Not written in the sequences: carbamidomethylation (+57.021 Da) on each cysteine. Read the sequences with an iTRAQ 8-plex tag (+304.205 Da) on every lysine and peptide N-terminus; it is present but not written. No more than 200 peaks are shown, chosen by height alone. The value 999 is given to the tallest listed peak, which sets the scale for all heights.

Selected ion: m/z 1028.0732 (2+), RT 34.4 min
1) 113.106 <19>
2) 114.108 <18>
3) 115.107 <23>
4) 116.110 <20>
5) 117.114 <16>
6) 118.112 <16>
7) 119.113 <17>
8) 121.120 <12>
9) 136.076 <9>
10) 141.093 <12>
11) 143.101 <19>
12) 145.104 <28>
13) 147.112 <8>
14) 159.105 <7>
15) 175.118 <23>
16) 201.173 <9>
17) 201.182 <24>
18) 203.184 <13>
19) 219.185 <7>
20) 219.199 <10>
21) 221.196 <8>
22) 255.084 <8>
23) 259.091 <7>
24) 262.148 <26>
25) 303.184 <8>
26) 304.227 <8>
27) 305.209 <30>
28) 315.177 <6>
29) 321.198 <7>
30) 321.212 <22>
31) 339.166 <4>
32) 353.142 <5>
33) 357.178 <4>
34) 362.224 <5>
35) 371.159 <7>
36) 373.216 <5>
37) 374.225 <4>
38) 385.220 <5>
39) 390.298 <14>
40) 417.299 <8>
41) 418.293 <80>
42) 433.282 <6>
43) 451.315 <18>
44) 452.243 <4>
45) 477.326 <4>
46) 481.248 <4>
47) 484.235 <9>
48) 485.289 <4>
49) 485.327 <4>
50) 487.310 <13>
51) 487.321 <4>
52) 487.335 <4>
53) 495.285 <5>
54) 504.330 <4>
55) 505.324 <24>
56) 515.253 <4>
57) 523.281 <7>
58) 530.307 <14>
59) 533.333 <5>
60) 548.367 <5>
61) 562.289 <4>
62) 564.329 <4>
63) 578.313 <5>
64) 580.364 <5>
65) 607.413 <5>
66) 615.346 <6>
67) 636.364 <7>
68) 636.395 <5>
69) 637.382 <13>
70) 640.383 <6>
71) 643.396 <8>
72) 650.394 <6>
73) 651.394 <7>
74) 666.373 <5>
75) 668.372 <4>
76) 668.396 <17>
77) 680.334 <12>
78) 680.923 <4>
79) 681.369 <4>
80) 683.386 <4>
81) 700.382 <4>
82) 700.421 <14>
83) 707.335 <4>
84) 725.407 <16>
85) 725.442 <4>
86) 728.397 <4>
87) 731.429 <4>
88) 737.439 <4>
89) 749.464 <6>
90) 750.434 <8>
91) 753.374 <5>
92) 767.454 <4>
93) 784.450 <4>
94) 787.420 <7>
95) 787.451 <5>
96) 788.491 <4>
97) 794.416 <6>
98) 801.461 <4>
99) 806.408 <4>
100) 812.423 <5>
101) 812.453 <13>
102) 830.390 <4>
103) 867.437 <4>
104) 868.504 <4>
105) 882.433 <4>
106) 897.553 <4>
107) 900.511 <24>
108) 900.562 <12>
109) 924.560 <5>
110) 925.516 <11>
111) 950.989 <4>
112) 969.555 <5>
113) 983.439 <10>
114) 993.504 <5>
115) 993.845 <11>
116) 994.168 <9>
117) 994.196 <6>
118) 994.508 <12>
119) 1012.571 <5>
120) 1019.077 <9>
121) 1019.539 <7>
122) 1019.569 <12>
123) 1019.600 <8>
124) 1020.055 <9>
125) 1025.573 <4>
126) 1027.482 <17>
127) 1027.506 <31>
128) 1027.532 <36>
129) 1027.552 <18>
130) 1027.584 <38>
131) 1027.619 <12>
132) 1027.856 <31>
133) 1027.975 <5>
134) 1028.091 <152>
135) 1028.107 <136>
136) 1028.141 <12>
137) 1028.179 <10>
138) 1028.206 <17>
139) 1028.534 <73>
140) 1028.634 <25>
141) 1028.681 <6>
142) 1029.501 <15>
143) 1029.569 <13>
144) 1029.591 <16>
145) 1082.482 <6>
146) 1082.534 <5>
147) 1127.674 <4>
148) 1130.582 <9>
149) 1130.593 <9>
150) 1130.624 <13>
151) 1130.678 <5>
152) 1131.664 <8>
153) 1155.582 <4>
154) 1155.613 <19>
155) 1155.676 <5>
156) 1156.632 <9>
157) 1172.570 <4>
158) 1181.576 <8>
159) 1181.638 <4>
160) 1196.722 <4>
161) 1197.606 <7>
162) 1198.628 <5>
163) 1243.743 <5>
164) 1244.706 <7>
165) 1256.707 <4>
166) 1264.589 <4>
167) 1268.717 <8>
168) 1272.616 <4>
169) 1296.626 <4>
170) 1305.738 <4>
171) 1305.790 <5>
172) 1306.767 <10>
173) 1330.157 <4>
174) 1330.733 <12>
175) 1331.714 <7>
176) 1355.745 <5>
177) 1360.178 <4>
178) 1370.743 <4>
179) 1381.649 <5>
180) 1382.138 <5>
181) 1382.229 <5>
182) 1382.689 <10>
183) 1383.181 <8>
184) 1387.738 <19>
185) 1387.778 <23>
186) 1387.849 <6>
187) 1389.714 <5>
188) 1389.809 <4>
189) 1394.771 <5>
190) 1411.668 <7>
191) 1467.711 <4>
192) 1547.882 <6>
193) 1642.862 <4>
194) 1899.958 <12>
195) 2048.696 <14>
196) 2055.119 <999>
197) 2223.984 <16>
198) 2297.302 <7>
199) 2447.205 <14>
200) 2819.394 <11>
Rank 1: LSYGSITELSGIQVQR
Estimated probability: 99%
PTMs: only the fixed ones
Molecular formula: C83[13C]7H151N24[15N]O29
Calculated monoisotopic mass: 2054.1315 Da
Matched intensity: 49%
Protein's organism: Arachis hypogaea
Measured neutral mass: 2054.132 Da
Order not fixed by the main ion series: T7-E8, Q13-Q15
Annotated peaks:
y1: 175.118
y4: 530.307
y5: 643.396
y6: 700.421
y7: 787.451
y8: 900.511
y10: 1130.624
y12: 1330.733
y13: 1387.738
b1: 418.293
b2: 505.324
b3: 668.396
b4: 725.407
b5: 812.453
b6: 925.516
b8: 1155.613
b9: 1268.717
b10: 1355.745
y3-17: 385.220
y6-17: 683.386
y13-17: 1370.743
b2-18: 487.310
b5-18: 794.416
a1: 390.298
a2: 477.326
a3: 640.383
a5: 784.450
p-18^2: 1019.077
p-17^2: 1019.569
p: 2055.119
Y immonium: 136.076
cleaved tag: 305.209
reporter: 113.106
reporter: 114.108
reporter: 115.107
reporter: 116.110
reporter: 117.114
reporter: 118.112
reporter: 119.113
reporter: 121.120

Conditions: The sample derives from Arachis hypogaea. Proteolysis: trypsin. MS used: TripleTOF 5600.